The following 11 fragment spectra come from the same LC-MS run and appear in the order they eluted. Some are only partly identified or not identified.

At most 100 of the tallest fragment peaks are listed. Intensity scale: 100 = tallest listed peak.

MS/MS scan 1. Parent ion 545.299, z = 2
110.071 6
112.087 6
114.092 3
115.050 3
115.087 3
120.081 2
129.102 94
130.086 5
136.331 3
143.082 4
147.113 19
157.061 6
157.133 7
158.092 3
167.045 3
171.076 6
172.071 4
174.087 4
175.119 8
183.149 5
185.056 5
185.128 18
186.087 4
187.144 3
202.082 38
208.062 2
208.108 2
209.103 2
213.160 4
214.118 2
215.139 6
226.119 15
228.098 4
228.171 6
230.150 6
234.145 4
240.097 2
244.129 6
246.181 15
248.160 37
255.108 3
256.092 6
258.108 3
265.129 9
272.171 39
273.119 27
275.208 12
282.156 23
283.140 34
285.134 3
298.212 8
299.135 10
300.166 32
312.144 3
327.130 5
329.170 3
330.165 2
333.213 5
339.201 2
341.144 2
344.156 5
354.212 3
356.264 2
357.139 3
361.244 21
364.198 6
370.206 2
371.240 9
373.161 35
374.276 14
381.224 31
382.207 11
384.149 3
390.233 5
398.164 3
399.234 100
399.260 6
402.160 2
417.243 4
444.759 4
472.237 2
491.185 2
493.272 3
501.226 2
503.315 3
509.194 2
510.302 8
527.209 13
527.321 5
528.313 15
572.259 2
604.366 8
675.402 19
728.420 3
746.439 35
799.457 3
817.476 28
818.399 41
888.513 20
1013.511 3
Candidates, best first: {"AGGSAALSP(ox)SKK": "60%"}
Peak labels:
y1: 147.113
y2: 275.208
y6: 675.402
y7: 746.439
y8: 817.476
b3: 186.087
b4: 273.119
b5: 344.156
y1-18: 129.102
y1-17: 130.086
b4-18: 255.108
a3: 158.092

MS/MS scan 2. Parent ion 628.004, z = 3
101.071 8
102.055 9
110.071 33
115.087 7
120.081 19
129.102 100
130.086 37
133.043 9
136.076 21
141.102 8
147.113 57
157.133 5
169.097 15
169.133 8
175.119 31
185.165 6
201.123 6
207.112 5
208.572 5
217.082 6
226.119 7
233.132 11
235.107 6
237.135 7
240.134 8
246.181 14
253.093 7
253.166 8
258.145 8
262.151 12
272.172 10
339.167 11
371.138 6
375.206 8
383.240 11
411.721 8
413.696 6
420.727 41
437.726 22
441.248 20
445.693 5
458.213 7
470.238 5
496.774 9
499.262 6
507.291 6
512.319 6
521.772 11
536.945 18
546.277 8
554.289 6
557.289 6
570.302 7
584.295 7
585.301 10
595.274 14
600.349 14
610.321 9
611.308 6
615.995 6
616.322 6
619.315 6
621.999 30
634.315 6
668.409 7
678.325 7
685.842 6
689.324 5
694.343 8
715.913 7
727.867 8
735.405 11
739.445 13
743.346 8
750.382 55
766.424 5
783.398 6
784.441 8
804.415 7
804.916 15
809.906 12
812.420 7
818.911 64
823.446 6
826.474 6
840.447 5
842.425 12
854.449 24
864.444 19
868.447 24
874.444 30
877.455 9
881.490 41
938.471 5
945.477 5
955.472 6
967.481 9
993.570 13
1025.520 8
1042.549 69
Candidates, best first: {"LREIVGASTN(deam)WRDHVK": "99%"}
Modified residues: deamidation on N10; Cleavages seen: 9 of 15; From protein: Acyl-coenzyme A thioesterase 9, mitochondrial (ACOT9, Q9Y305); Species: Homo sapiens; Order not shown by the fragments: L1-I4, V5-G6, W11-D13
Peak labels:
y1: 147.113
y2: 246.181
y3: 383.240
y6: 840.447
y6^2: 420.727
y7: 955.472
y12^2: 685.842
b4: 512.319
b6: 668.409
b7: 739.445
b8: 826.474
b10: 1042.549
b13^2: 750.382
b14^2: 818.911
b15^2: 868.447
y1-18: 129.102
y1-17: 130.086
y6-18^2: 411.721
b2-17: 253.166
b10-17: 1025.520
b14-18^2: 809.906
p-18^3: 621.999
int. N(deam)WR: 458.213
int. WRDH: 595.274
immonium E: 102.055
immonium H: 110.071

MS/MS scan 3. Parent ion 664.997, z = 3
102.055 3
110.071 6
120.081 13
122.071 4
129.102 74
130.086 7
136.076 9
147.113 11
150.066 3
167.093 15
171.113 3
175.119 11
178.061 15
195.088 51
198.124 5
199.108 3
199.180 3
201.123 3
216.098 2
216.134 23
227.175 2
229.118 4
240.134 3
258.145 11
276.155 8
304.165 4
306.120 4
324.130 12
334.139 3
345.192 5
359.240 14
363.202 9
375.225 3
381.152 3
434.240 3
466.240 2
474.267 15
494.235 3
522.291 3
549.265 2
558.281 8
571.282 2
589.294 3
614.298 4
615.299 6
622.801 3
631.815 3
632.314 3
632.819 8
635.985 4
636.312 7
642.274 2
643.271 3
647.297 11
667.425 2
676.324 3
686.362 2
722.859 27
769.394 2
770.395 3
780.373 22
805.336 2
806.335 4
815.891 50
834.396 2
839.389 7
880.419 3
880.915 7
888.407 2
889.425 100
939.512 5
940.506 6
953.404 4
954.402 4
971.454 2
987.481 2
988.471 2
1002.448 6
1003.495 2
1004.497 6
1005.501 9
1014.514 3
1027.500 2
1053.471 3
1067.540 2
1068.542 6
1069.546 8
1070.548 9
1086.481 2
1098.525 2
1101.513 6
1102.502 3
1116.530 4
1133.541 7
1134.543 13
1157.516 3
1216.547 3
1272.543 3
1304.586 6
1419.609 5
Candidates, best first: {"SKFADLSEAANRNN(deam)DALR": "90%", "SKFADLSEAANRN(deam)NDALR": "5%"}
The peaks do not settle the modification site.
Modified residues: deamidation on N14; Cleavages seen: 12 of 17; From protein: Vimentin (VIM, P08670); Species: Homo sapiens; Order not shown by the fragments: L6-S7, A9-N11, R12-N13, A16-L17
Peak labels, taking the likeliest candidate:
y1: 175.119
y3: 359.240
y4: 474.267
y5: 589.294
y10^2: 558.281
y11^2: 622.801
y13^2: 722.859
y14^2: 780.373
y15^2: 815.891
y16^2: 889.425
y17^3: 635.985
b2: 216.134
b3: 363.202
b4: 434.240
b5: 549.265
b11: 1134.543
y5-18: 571.282
y10-17: 1098.525
y16-18^2: 880.419
y16-17^2: 880.915
b2-18: 198.124
b2-17: 199.108
b3-18: 345.192
b11-18: 1116.530
int. LS: 201.123
int. DL: 229.118
int. FAD: 334.139
immonium E: 102.055
immonium F: 120.081

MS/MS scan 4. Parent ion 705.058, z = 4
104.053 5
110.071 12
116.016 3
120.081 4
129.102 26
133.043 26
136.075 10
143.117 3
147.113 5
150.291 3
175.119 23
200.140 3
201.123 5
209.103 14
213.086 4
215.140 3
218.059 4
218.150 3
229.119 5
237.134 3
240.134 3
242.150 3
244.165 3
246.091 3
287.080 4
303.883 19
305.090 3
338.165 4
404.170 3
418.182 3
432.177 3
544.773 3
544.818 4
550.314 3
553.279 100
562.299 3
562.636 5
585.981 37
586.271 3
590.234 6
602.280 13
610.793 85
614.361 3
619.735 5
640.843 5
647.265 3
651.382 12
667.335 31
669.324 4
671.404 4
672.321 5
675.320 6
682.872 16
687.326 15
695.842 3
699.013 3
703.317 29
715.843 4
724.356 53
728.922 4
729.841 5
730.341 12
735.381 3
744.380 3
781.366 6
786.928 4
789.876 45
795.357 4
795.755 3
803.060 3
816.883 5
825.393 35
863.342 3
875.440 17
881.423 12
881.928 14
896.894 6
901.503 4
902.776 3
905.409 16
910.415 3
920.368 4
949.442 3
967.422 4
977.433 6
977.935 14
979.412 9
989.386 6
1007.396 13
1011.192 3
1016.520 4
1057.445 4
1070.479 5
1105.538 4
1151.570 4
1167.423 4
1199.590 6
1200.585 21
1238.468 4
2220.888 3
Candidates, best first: {"SC(cam)REGIC(cam)GSC(cam)AMNIN(deam)GGNTLAC(cam)TRR as its M+1 isotope": "90%"}
Modified residues: carbamidomethylation on C2, carbamidomethylation on C7, carbamidomethylation on C10, deamidation on N15 and carbamidomethylation on C22; Cleavages seen: 13 of 24; From protein: Succinate dehydrogenase [ubiquinone] iron-sulfur subunit, mitochondrial (SDHB, P21912); Species: Homo sapiens; Order not shown by the fragments: S1-R3, E4-G5, G16-R24
Peak labels:
y1: 175.119
y10^2: 553.279
y11^2: 610.793
y12^2: 667.335
y13^2: 724.356
y14^2: 789.876
y15^2: 825.393
y16^2: 905.409
y18^2: 977.433
y19^2: 1057.445
b3: 404.170
b5: 590.234
b6: 703.317
b7: 863.342
b7^2: 432.177
b8: 920.368
b9: 1007.396
b10: 1167.423
b11: 1238.468
b11^2: 619.735
y11-17^2: 602.280
y13-17^2: 715.843
y14-17^2: 781.366
y15-17^2: 816.883
y16-17^2: 896.894
b9-18: 989.386
a6: 675.320
a9: 979.412
int. IN(deam)-28: 201.123
int. TL: 215.140
int. C(cam)G: 218.059
int. IN(deam): 229.119
int. MN: 246.091
int. C(cam)GS-18: 287.080
int. C(cam)GS: 305.090
immonium M: 104.053
immonium C(cam): 133.043
y18^2 iso1: 977.935

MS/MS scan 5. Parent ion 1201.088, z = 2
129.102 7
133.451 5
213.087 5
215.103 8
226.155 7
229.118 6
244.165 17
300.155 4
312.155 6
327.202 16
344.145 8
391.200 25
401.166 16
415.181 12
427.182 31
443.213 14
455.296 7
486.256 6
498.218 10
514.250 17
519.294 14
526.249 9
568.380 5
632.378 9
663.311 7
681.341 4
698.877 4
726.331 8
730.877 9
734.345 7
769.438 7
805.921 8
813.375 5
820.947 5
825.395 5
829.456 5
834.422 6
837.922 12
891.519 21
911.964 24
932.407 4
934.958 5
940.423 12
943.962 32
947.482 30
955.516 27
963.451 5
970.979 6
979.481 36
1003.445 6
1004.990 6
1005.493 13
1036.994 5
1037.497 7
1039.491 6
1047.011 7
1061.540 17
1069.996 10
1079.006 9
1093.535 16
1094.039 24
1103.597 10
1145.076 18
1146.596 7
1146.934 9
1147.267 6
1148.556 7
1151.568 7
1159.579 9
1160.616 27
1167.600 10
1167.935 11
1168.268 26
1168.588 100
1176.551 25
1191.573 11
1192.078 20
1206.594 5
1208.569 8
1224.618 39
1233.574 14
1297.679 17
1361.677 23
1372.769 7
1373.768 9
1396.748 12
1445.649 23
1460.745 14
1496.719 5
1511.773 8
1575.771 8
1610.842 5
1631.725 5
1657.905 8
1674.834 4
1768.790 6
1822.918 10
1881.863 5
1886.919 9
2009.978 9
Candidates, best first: {"VDIDAPDVDVHGPDWHLKM(ox)PK as its M+1 isotope": "99%"}
Modified residues: oxidation on M19; Cleavages seen: 16 of 20; From protein: Neuroblast differentiation-associated protein AHNAK (AHNAK, Q09666); Species: Homo sapiens; Order not shown by the fragments: V1-D2, P6-D7, P13-D14, P20-K21
Peak labels:
y2: 244.165
y3: 391.200
y4: 519.294
y5: 632.378
y6: 769.438
y7: 955.516
y9: 1167.600
y10: 1224.618
y11: 1361.677
y11^2: 681.341
y12: 1460.745
y12^2: 730.877
y13: 1575.771
y14: 1674.834
y14^2: 837.922
y16: 1886.919
y16^2: 943.962
y17^2: 979.481
y18^2: 1036.994
y19^2: 1093.535
b2: 215.103
b4: 443.213
b5: 514.250
b7: 726.331
b8: 825.395
b9: 940.423
b10: 1039.491
b11: 1176.551
b12: 1233.574
b14: 1445.649
b15: 1631.725
b16: 1768.790
b17: 1881.863
b18: 2009.978
b18^2: 1005.493
b19^2: 1079.006
y1-18: 129.102
y2-18: 226.155
y3-64: 327.202
y4-64: 455.296
y5-64: 568.380
y7-64: 891.519
y9-64: 1103.597
y10-64: 1160.616
y11-64: 1297.679
y12-64: 1396.748
y12-64^2: 698.877
y13-64: 1511.773
y14-64: 1610.842
y14-64^2: 805.921
y16-64: 1822.918
y16-64^2: 911.964
y16-18^2: 934.958
y17-64^2: 947.482
y18-64^2: 1004.990
y19-64^2: 1061.540
b19-18^2: 1069.996
a5: 486.256
a11: 1148.556
p-64^2: 1168.588
p-18^2: 1191.573
p-17^2: 1192.078
int. PD: 213.087
int. DI: 229.118
int. IDA: 300.155
int. PDV: 312.155
int. DID: 344.145
int. DIDA: 415.181
int. PDVD: 427.182
int. PDVDV: 526.249
int. PDVDVH: 663.311
y18^2 iso1: 1037.497
y19^2 iso1: 1094.039

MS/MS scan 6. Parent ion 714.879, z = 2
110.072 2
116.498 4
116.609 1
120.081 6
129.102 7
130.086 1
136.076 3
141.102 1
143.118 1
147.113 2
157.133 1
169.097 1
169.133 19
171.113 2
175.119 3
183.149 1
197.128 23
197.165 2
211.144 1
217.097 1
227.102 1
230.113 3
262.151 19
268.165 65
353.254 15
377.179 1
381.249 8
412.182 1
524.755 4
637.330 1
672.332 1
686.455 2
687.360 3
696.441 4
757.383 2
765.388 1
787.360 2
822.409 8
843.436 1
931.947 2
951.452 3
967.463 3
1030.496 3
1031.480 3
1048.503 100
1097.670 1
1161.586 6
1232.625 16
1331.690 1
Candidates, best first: {"PVAIPEGQFIDSR": "99%"}
Modified residues: none; Cleavages seen: 11 of 12; From protein: Myosin-6 (MYH6, P13533); Species: Homo sapiens; Order not shown by the fragments: F9-I10
Peak labels:
y1: 175.119
y2: 262.151
y3: 377.179
y5: 637.330
y6: 765.388
y7: 822.409
y8: 951.452
y9: 1048.503
y9^2: 524.755
y10: 1161.586
y11: 1232.625
y12: 1331.690
b2: 197.128
b3: 268.165
b4: 381.249
y9-18: 1030.496
y9-17: 1031.480
a2: 169.133
a4: 353.254
int. VA-28: 143.118
int. VA: 171.113
int. IP-28: 183.149
int. IP: 211.144
int. PE: 227.102
int. PEGQ: 412.182
int. PEGQFI: 672.332
immonium F: 120.081

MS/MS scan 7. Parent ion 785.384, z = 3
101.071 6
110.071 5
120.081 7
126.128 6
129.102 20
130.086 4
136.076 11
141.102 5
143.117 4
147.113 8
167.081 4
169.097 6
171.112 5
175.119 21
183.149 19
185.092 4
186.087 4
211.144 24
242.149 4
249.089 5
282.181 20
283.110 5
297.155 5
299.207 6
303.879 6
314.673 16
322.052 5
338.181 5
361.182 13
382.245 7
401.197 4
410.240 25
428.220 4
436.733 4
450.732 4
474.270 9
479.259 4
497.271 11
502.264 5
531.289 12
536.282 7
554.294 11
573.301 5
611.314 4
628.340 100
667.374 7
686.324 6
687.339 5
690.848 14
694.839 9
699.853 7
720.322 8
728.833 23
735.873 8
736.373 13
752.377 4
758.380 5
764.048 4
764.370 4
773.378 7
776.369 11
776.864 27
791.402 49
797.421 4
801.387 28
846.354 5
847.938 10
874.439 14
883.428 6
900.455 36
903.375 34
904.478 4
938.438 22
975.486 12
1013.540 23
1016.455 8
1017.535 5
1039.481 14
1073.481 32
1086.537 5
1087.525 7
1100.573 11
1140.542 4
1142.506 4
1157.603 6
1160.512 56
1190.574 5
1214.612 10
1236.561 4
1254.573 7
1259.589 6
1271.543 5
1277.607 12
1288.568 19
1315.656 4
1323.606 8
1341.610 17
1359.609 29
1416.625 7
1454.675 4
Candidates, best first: {"KD(-h2o)LYANNVLSGGTTM(ox)YPGIADR": "85%"}
Modified residues: dehydration on D2 and oxidation on M15; Cleavages seen: 17 of 21; Order not shown by the fragments: K1-Y4, A20-D21
Peak labels:
y1: 175.119
y3: 361.182
y4: 474.270
y5: 531.289
y6: 628.340
y6^2: 314.673
y7: 791.402
y8: 938.438
y9: 1039.481
y10: 1140.542
y12: 1254.573
y13: 1341.610
b4: 502.264
b5: 573.301
b6: 687.339
b7: 801.387
b7^2: 401.197
b8: 900.455
b8^2: 450.732
b9: 1013.540
b10: 1100.573
b11: 1157.603
b12: 1214.612
b13: 1315.656
y6-17: 611.314
y8-64: 874.439
y9-64: 975.486
y12-64: 1190.574
y12-18: 1236.561
y13-64: 1277.607
y13-18: 1323.606
b8-17: 883.428
b14-18^2: 699.853
b15-18^2: 773.378
p-64^3: 764.048
int. GI-28: 143.117
int. GI: 171.112
int. AN: 186.087
int. GIA: 242.149
int. TM(ox): 249.089
immonium Y: 136.076

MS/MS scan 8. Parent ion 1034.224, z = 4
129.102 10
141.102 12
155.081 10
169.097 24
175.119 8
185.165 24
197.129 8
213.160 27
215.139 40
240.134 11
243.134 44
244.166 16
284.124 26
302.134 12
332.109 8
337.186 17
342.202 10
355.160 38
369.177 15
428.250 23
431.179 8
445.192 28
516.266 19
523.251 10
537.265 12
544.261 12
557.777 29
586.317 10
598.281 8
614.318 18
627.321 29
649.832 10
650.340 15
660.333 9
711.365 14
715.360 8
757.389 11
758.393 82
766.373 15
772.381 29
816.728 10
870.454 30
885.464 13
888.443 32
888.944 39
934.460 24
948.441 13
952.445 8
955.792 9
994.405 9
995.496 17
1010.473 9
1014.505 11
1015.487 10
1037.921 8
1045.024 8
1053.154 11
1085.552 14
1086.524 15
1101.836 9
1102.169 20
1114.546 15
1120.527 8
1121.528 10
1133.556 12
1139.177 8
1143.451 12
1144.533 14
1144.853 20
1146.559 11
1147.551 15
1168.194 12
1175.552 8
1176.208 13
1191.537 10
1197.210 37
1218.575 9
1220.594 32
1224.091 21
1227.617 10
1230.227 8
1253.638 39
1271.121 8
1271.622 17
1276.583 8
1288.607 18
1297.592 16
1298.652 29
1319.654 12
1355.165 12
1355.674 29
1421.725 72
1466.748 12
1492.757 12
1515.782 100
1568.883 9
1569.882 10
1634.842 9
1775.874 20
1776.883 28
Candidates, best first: {"LESDVSAQM(ox)EYC(cam)RTPC(cam)TVSC(cam)NIPVVSGKEC(cam)EEIIR as its M+1 isotope": "90%"}
Modified residues: oxidation on M9, carbamidomethylation on C12, carbamidomethylation on C16, carbamidomethylation on C20 and carbamidomethylation on C30; Cleavages seen: 16 of 34; From protein: Fibrinogen beta chain (FGB, P02675); Species: Homo sapiens; Order not shown by the fragments: L1-E2, S3-D4, M9-T14, C16-T17, S19-I22, P23-V24, G27-K28, E29-I34
Peak labels:
y1: 175.119
y7: 948.441
y9: 1133.556
y10: 1220.594
y11: 1319.654
y11^2: 660.333
y13: 1515.782
y13^2: 758.393
y17^2: 995.496
y18^2: 1045.024
y20^2: 1175.552
y21^2: 1224.091
y27^3: 1101.836
y28^3: 1144.533
y29^3: 1168.194
y30^3: 1197.210
y31^3: 1230.227
y33^3: 1297.592
b2: 243.134
b4: 445.192
b5: 544.261
a2: 215.139
a5: 516.266
int. SDV-18: 284.124
int. SDV: 302.134
int. ESD: 332.109
int. ESDV: 431.179
y27^3 iso1: 1102.169

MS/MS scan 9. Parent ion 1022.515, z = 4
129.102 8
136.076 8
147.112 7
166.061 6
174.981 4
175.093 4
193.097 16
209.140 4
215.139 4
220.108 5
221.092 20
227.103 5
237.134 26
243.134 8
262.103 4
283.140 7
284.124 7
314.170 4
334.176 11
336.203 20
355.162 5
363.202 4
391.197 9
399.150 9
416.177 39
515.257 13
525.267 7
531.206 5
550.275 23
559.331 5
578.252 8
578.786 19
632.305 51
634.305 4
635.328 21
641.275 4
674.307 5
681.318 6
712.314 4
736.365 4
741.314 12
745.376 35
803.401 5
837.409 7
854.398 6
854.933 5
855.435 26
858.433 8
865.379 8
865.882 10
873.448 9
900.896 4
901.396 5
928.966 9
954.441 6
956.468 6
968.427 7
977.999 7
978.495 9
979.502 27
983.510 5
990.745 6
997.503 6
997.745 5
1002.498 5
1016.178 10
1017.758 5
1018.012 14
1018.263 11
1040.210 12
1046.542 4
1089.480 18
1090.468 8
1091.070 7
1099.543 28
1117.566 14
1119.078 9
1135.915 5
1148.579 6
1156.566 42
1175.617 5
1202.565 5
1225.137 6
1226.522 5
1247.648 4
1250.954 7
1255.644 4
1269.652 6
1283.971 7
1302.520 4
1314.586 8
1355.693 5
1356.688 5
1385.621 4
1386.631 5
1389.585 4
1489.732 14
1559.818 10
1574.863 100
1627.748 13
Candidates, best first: {"VHVSEEGTEPEAMLQVLGPKPALPAGTEDTAKEDAANRK as its M+1 isotope": "80%", "VHVSEEGTEPEAMLQ(deam)VLGPKPALPAGTEDTAKEDAANRK": "5%"}
A deamidated peptide is hard to tell from a heavier isotope of the unmodified one.
From protein: Gelsolin (GSN, P06396); Species: Homo sapiens
Peak labels, taking the likeliest candidate:
y1: 147.112
y5: 559.331
y7: 803.401
y16^2: 837.409
y19^2: 977.999
y22^2: 1119.078
y23^2: 1175.617
y30^2: 1559.818
y30^3: 1040.210
y33^3: 1135.915
y36^3: 1250.954
y37^3: 1283.971
y38^4: 997.503
b2: 237.134
b3: 336.203
b6: 681.318
b9: 968.427
b19^2: 1002.498
b24^2: 1255.644
y1-18: 129.102
a2: 209.140
p-18^4: 1017.758
p-17^4: 1018.012
y19^2 iso1: 978.495
p-17^4 iso1: 1018.263

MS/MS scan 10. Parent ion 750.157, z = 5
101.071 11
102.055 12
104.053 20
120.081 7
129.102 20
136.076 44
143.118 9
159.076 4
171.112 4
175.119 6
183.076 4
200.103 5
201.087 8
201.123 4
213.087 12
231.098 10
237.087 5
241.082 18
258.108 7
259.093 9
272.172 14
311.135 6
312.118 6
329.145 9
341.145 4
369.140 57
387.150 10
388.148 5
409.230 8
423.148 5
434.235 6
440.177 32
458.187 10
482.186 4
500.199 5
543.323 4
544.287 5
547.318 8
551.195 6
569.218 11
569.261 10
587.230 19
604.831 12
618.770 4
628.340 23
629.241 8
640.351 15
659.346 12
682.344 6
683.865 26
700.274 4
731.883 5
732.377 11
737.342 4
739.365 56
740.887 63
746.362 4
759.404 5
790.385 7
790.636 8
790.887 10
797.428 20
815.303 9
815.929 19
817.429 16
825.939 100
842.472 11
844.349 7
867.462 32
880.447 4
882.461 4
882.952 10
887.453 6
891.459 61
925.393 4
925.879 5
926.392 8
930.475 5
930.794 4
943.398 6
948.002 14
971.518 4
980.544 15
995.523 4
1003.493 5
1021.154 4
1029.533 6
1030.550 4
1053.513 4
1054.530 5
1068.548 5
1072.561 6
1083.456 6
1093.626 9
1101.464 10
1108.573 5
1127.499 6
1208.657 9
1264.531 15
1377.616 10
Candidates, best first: {"EEQAEPDGTEEADKSAYLMGLNSADLLKGLC(cam)HPR as its M+2 isotope": "99%"}
Modified residues: carbamidomethylation on C31; Cleavages seen: 24 of 33; From protein: Myosin-7 (MYH7, P12883); Species: Homo sapiens; Order not shown by the fragments: D7-K14, S15-A16
Peak labels:
y1: 175.119
y2: 272.172
y3: 409.230
y4: 569.261
y5: 682.344
y6: 739.365
y7: 867.462
y7^2: 434.235
y8: 980.544
y9: 1093.626
y9^2: 547.318
y10: 1208.657
y10^2: 604.831
y11^2: 640.351
y12^2: 683.865
y13^2: 740.887
y14^2: 797.428
y15^2: 825.939
y16^2: 891.459
y17^2: 948.002
y18^2: 1029.533
y20^2: 1108.573
y28^3: 1021.154
y29^3: 1053.513
b2: 259.093
b3: 387.150
b4: 458.187
b5: 587.230
b16^2: 844.349
b17^2: 925.879
y13-18^2: 731.883
y13-17^2: 732.377
y15-17^2: 817.429
y16-18^2: 882.461
y16-17^2: 882.952
b2-18: 241.082
b3-18: 369.140
b4-18: 440.177
b5-18: 569.218
a1: 102.055
a2: 231.098
int. GL-28: 143.118
int. GT: 159.076
int. GL: 171.112
int. AE-18: 183.076
int. QA: 200.103
int. AE: 201.087
int. PD: 213.087
int. EQ: 258.108
int. EQA-18: 311.135
int. EQA: 329.145
int. NSAD: 388.148
int. PDGTE: 500.199
int. PDGTEE: 629.241
immonium Q: 101.071
immonium M: 104.053
immonium Y: 136.076

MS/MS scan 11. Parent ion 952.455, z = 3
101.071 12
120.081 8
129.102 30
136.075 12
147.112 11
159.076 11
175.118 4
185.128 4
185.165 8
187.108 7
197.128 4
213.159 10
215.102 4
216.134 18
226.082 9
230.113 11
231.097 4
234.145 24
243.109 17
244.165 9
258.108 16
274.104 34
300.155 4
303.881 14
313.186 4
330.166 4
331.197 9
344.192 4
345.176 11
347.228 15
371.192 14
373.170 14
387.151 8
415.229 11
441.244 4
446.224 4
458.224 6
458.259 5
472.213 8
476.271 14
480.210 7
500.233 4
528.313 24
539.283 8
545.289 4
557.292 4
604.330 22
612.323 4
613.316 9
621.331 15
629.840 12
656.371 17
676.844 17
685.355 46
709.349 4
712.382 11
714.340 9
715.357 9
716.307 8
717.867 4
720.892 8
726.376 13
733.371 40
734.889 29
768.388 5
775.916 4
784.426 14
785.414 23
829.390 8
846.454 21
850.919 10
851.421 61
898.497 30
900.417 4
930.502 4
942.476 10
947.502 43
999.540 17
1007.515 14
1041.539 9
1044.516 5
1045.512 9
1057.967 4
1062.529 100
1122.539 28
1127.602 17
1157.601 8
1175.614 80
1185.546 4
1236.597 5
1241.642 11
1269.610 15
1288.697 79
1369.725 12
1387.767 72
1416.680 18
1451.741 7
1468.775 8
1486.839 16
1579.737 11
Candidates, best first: {"SADVLALADEAGYYFFN(deam)GNYKVDSPK": "99%"}
Modified residues: deamidation on N17; Cleavages seen: 17 of 25; From protein: ADAMTS-like protein 2 (ADAMTSL2, Q86TH1); Species: Homo sapiens; Order not shown by the fragments: S1-A2, L7-A8, D9-A11, G12-Y13, G18-K21
Peak labels:
y1: 147.112
y2: 244.165
y3: 331.197
y4: 446.224
y5: 545.289
y9: 1007.515
y10: 1122.539
y11: 1269.610
y12: 1416.680
y13: 1579.737
y15^2: 900.417
y18^2: 1057.967
y21^2: 1185.546
b2: 159.076
b3: 274.104
b4: 373.170
b6: 557.292
y1-18: 129.102
y3-18: 313.186
y4-17^2: 215.102
b6-18: 539.283
a4: 345.176
immonium F: 120.081
immonium Y: 136.075

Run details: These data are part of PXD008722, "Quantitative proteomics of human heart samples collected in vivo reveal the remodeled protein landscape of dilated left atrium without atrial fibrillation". Sample from Homo sapiens. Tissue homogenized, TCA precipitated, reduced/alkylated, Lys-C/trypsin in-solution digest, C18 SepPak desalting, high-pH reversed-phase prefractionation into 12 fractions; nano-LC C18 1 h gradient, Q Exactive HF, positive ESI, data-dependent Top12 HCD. Sample conditions: material: right atrium biopsy; clinical group: mitral valve regurgitation; fraction: 1. The proteins had been digested by trypsin. For these spectra the fragmentation method was HCD.